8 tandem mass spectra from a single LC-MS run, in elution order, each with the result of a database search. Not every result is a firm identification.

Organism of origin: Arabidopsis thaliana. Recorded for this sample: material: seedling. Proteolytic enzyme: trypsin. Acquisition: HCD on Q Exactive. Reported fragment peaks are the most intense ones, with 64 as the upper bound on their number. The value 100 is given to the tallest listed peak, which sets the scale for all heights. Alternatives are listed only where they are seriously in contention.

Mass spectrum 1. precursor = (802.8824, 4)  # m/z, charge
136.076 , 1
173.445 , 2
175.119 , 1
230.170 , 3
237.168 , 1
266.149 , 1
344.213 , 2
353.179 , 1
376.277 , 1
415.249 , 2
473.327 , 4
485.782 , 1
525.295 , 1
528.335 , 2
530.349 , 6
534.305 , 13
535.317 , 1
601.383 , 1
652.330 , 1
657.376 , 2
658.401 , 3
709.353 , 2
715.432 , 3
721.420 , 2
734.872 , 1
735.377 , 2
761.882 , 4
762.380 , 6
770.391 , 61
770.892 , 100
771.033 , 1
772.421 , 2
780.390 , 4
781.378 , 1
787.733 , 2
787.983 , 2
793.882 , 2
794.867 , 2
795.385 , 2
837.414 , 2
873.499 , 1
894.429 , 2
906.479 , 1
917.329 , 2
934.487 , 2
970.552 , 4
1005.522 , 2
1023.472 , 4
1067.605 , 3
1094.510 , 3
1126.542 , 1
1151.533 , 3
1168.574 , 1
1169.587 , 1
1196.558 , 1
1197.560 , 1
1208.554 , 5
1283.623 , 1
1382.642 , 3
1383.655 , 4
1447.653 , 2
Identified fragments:
* 376.277 = y1 +K(tmt)
* 473.327 = y2 +P
* 237.168 = y2^2
* 530.349 = y3 +G
* 601.383 = y4 +A
* 658.401 = y5 +G
* 715.432 = y6 +G
* 873.499 = y8 +AS
* 970.552 = y9 +P
* 485.782 = y9^2
* 1067.605 = y10 +P
* 534.305 = y10^2
* 652.330 = b3 +(tmt)-MYQ
* 709.353 = b4 +G
* 780.390 = b5 +A
* 837.414 = b6 +G
* 894.429 = b7 +G
* 1023.472 = b8 +E
* 1094.510 = b9 +A
* 1151.533 = b10 +G
* 1208.554 = b11 +G
* 525.295 = y10-H2O^2
* 762.380 = b5-H2O
* 266.149 = APP internal
* 353.179 = PPAS internal
* 136.076 = immonium Y
* 230.170 = cleaved tag
Rank 1: (tmt)-MYQGAGGEAGGPGASGM(ox)DDDAPPASGGAGPK(tmt) isolated at M+1 (fair, 80%); else (tmt)-MYQGAGGEAGGP(ox)GASGMDDDAPPASGGAGPK(tmt) isolated at M+1 (speculative, 10%)

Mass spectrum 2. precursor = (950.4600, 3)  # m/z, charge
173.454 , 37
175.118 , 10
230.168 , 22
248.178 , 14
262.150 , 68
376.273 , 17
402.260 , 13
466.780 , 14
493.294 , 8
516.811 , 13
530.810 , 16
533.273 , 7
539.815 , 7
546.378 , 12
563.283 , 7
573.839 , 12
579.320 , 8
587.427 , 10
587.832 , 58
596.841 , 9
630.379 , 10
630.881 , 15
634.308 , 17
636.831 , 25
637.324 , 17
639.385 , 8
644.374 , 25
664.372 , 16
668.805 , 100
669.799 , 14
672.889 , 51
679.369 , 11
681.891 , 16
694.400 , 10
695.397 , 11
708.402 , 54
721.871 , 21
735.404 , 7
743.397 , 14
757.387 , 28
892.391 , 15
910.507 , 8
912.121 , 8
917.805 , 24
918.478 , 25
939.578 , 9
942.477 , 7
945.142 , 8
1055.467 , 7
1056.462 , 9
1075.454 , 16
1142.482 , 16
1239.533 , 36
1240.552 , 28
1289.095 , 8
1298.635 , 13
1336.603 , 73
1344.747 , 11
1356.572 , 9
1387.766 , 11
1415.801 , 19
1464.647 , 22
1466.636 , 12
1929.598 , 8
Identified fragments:
* 175.118 = y1 +R
* 262.150 = y2 +S
* 563.283 = y5 +VSD
* 634.308 = y6 +A
* 892.391 = y8 +EE
* 1055.467 = y9 +Y
* 1142.482 = y10 +S
* 1239.533 = y11 +P
* 1336.603 = y12 +P
* 668.805 = y12^2
* 1464.647 = y14 +GA
* 587.427 = b1 +(tmt)-K(tmt)
* 636.831 = b6^2
* 721.871 = b8^2 +IG
* 757.387 = b9^2 +A
* 402.260 = b3-H3PO4^2
* 466.780 = b4-H3PO4^2
* 530.810 = b5-H3PO4^2
* 587.832 = b6-H3PO4^2
* 644.374 = b7-H3PO4^2
* 1344.747 = b8-H3PO4
* 672.889 = b8-H3PO4^2
* 1415.801 = b9-H3PO4
* 708.402 = b9-H3PO4^2
* 917.805 = precursor-H3PO4^3
* 230.168 = cleaved tag
* 1056.462 = y9 13C
Rank 1: (tmt)-K(tmt)FS(ph)EQNIGAPPSYEEAVSDSR (firm, 98%)

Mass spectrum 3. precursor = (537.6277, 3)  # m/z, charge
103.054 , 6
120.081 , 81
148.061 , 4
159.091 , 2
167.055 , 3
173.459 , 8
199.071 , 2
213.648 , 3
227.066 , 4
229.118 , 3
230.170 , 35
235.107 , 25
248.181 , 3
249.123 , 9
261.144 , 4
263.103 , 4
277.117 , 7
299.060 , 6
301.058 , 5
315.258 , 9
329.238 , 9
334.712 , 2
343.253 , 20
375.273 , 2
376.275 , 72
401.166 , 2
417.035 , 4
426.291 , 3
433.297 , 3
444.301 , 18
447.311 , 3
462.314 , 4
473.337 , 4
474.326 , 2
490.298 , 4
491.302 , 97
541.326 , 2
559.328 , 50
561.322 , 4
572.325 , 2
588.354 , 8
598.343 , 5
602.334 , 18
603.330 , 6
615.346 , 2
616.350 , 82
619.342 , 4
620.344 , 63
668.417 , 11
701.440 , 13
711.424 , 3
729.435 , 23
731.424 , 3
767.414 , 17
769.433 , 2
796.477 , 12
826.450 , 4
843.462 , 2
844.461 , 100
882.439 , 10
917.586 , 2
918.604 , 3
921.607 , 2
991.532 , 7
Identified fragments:
* 376.275 = y1 +K(tmt)
* 491.302 = y2 +D
* 620.344 = y3 +E
* 767.414 = y4 +F
* 882.439 = y5 +D
* 343.253 = b1 +(tmt)-I
* 444.301 = b2 +T
* 559.328 = b3 +N(deam)
* 616.350 = b4 +G
* 729.435 = b5 +L
* 844.461 = b6 +D
* 991.532 = b7 +F
* 602.334 = y3-H2O
* 426.291 = b2-H2O
* 598.343 = b4-H2O
* 711.424 = b5-H2O
* 826.450 = b6-H2O
* 315.258 = a1
* 588.354 = a4
* 701.440 = a5
* 229.118 = LD internal
* 235.107 = DF-CO internal
* 249.123 = FE-CO internal
* 263.103 = DF internal
* 277.117 = FE internal
* 401.166 = N(deam)GLD internal
* 120.081 = immonium F
* 230.170 = cleaved tag
Rank 1: (tmt)-ITN(deam)GLDFEDK(tmt) (firm, 99%)
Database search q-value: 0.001

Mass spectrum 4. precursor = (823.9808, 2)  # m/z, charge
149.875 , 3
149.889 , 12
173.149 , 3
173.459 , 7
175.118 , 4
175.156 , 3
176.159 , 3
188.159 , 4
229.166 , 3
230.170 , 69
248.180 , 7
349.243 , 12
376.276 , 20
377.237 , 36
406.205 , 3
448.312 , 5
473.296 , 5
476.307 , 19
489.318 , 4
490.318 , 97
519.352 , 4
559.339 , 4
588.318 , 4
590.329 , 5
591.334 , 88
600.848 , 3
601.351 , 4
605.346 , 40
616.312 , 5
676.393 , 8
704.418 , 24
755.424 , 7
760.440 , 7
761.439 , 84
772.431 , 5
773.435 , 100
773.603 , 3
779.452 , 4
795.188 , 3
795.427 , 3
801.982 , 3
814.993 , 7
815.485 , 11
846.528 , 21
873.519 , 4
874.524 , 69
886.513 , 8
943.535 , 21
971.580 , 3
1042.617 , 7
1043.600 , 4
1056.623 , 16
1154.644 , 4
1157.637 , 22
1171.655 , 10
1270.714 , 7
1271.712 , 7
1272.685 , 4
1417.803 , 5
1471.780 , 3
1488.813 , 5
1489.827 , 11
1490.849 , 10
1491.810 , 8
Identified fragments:
* 376.276 = y1 +K(tmt)
* 490.318 = y2 +N
* 605.346 = y3 +N(deam)
* 773.435 = y5 +PA
* 886.513 = y6 +I
* 943.535 = y7 +G
* 1056.623 = y8 +I
* 1171.655 = y9 +D
* 1270.714 = y10 +V
* 377.237 = b1 +(tmt)-F
* 476.307 = b2 +V
* 591.334 = b3 +D
* 704.418 = b4 +I
* 761.439 = b5 +G
* 874.524 = b6 +I
* 971.580 = b7 +P
* 1042.617 = b8 +A
* 1157.637 = b9 +N(deam)
* 473.296 = y2-NH3
* 588.318 = y3-NH3
* 349.243 = a1
* 448.312 = a2
* 846.528 = a6
* 230.170 = cleaved tag
* 1271.712 = y10 13C
Rank 1: (tmt)-FVDIGIPAN(deam)NK(tmt) (firm, 99%)
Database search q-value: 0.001

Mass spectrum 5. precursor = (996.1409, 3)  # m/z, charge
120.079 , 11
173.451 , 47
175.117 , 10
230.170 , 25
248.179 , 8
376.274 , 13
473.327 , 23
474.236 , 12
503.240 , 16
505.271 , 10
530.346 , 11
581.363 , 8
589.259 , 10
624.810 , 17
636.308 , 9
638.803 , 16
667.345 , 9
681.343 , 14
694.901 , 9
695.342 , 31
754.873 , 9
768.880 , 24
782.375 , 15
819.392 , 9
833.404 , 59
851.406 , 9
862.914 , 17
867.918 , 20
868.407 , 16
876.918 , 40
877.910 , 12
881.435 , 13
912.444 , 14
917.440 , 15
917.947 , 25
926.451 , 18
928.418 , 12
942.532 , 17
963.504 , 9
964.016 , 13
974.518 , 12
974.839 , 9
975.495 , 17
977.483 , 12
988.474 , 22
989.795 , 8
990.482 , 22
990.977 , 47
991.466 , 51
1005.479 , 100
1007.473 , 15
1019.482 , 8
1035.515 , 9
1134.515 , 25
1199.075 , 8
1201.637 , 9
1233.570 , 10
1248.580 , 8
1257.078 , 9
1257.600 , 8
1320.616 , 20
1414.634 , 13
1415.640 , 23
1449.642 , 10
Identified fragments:
* 175.117 = y1 +R
* 505.271 = y5
* 636.308 = y6 +M
* 851.406 = y8 +SQ
* 1005.479 = y10 +PG
* 503.240 = y10^2
* 1134.515 = y11 +E
* 1233.570 = y12 +V
* 1320.616 = y13 +S
* 1449.642 = y14 +E
* 1199.075 = y22^2
* 474.236 = b2 +(tmt)-ED
* 589.259 = b3 +D
* 638.803 = b9^2
* 695.342 = b10^2 +L
* 768.880 = b11^2 +F
* 833.404 = b12^2 +E
* 876.918 = b13^2 +S
* 926.451 = b14^2 +V
* 990.977 = b15^2 +E
* 928.418 = b6-NH3
* 867.918 = b13-H2O^2
* 868.407 = b13-NH3^2
* 917.440 = b14-H2O^2
* 917.947 = b14-NH3^2
* 989.795 = precursor-H2O^3
* 120.079 = immonium F
* 230.170 = cleaved tag
Rank 1: (tmt)-EDDREAPSFLFESVEPGSQMSSVGR isolated at M+1 (firm, 99%)
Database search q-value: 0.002

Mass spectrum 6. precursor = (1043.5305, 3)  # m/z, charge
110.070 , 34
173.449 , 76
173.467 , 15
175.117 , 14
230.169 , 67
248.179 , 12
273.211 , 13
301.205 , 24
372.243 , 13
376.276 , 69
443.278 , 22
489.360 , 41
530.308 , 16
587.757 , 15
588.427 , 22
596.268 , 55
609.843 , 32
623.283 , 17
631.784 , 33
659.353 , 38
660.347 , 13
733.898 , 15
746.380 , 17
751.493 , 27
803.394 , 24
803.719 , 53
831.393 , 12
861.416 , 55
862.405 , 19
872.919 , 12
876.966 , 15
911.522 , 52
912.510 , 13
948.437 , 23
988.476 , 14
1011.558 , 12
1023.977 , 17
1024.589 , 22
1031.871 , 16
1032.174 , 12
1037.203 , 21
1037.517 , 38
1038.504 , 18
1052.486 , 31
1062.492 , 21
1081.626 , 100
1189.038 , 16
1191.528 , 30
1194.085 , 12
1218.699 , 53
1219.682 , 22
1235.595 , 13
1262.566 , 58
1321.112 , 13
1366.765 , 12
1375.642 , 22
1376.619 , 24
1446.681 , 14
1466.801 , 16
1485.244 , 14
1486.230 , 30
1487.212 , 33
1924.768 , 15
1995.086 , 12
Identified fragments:
* 376.276 = y1 +K(tmt)
* 489.360 = y2 +L
* 588.427 = y3 +V
* 751.493 = y4 +Y
* 911.522 = y5 +C(cam)
* 1024.589 = y6 +L
* 1081.626 = y7 +G
* 1218.699 = y8 +H
* 609.843 = y8^2
* 1466.801 = y10 +TF
* 733.898 = y10^2
* 876.966 = y13^2 +ANT
* 301.205 = b1 +(tmt)-A
* 372.243 = b2 +A
* 443.278 = b3 +A
* 530.308 = b4 +S
* 659.353 = b5 +E
* 746.380 = b6 +S
* 861.416 = b7 +D
* 948.437 = b8 +S
* 1062.492 = b9 +N
* 1191.528 = b10 +E
* 1262.566 = b11 +A
* 1375.642 = b12 +L
* 1446.681 = b13 +A
* 1023.977 = b18^2
* 1052.486 = b19^2 +G
* 1189.038 = b21^2 +LC(cam)
* 273.211 = a1
* 1037.203 = precursor-H2O^3
* 1037.517 = precursor-NH3^3
* 110.070 = immonium H
* 230.169 = cleaved tag
Rank 1: (tmt)-AAASESDSNEALANTTFHGLC(cam)YVLK(tmt) isolated at M+1 (firm, 99%)
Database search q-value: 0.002

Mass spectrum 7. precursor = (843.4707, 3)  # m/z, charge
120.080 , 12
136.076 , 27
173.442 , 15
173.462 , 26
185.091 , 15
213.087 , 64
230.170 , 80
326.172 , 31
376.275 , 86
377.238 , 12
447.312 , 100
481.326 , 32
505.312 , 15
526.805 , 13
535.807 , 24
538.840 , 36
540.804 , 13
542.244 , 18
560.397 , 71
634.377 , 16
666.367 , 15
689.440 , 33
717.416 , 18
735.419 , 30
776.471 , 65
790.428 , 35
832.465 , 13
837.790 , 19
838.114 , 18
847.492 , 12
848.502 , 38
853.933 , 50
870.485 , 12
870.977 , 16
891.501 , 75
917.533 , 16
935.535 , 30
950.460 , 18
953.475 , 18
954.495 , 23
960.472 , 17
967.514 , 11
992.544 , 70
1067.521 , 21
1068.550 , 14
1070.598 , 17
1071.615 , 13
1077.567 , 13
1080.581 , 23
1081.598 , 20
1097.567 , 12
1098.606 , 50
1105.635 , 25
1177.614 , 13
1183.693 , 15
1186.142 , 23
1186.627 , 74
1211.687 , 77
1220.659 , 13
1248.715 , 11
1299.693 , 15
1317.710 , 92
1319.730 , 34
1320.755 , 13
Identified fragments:
* 376.275 = y1 +K(tmt)
* 447.312 = y2 +A
* 560.397 = y3 +L
* 689.440 = y4 +E
* 776.471 = y5 +S
* 891.501 = y6 +D
* 992.544 = y7 +T
* 1105.635 = y8 +L
* 1220.659 = y9 +D
* 1317.710 = y10 +P
* 634.377 = b3 +K(tmt)FE
* 735.419 = b4 +T
* 848.502 = b5 +L
* 935.535 = b6 +S
* 1098.606 = b7 +Y
* 1211.687 = b8 +L
* 1299.693 = y10-H2O
* 1077.567 = y17-NH3^2
* 717.416 = b4-H2O
* 917.533 = b6-H2O
* 1080.581 = b7-H2O
* 540.804 = b7-H2O^2
* 1068.550 = b17-NH3^2
* 1183.693 = a8
* 837.790 = precursor-NH3^3
* 185.091 = PD-CO internal
* 213.087 = PD internal
* 326.172 = LPD internal
* 542.244 = PDLTD internal
* 120.080 = immonium F
* 136.076 = immonium Y
* 230.170 = cleaved tag
Rank 1: K(tmt)FETLSYLPDLTDSELAK(tmt) (good, 95%)
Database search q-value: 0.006

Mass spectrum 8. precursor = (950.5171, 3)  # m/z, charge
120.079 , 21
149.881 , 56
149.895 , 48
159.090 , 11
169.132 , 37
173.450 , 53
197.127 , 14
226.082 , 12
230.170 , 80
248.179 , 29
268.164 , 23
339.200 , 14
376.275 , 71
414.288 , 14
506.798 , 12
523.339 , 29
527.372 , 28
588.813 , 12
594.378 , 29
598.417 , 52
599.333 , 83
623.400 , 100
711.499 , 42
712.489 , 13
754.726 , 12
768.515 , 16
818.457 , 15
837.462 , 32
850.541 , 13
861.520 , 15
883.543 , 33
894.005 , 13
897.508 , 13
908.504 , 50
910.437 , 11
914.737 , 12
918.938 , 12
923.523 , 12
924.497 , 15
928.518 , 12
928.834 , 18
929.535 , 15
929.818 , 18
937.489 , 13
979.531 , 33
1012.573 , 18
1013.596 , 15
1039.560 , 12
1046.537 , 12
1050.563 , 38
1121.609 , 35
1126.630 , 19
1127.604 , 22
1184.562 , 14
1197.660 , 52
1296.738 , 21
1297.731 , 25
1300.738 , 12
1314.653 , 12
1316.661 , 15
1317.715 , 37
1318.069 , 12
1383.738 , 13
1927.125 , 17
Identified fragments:
* 376.275 = y1 +K(tmt)
* 523.339 = y2 +F
* 594.378 = y3 +A
* 837.462 = y5 +NE
* 908.504 = y6 +A
* 979.531 = y7 +A
* 1050.563 = y8 +A
* 1121.609 = y9 +A
* 1317.715 = y11 +PV
* 414.288 = b2 +(tmt)-LA
* 527.372 = b3 +L
* 598.417 = b4 +A
* 711.499 = b5 +L
* 768.515 = b6 +G
* 883.543 = b7 +D
* 1012.573 = b8 +E
* 1126.630 = b9 +N
* 1197.660 = b10 +A
* 1296.738 = b11 +V
* 1383.738 = b12 +S
* 169.132 = PV-CO internal
* 197.127 = PV internal
* 268.164 = PVA internal
* 339.200 = PVAA internal
* 120.079 = immonium F
* 230.170 = cleaved tag
* 1297.731 = b11 13C
Rank 1: (tmt)-LALALGDENAVSM(ox)PVAAAANEAFK(tmt) isolated at M+2 (firm, 99%)